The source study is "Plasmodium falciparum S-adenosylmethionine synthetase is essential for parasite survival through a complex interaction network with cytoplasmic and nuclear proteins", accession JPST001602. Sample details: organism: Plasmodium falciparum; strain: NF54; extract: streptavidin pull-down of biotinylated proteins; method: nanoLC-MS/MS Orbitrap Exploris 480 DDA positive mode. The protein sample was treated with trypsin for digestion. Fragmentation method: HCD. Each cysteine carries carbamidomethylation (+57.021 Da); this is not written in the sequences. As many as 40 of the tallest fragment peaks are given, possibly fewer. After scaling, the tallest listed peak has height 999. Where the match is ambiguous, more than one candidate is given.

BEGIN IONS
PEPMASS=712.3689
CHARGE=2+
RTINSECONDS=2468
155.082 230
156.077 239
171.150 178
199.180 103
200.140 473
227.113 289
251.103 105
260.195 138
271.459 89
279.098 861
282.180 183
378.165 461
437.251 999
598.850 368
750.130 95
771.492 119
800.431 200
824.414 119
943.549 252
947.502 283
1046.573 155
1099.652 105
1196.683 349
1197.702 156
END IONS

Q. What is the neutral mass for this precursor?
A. Computed: 1422.723 Da. Method: (m/z − 1.00728) × 2.

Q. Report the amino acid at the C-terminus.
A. Histidine, symbol H.

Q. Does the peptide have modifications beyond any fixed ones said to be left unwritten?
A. No, none.

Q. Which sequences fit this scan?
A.
1. YDVVFSYLPLAH [0.99]

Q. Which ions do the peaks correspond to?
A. 156.077 (y1); 227.113 (y2); 437.251 (y4); 800.431 (y7); 947.502 (y8); 1046.573 (y9); 279.098 (b2); 378.165 (b3); 251.103 (a2); 282.180 (internal PLA)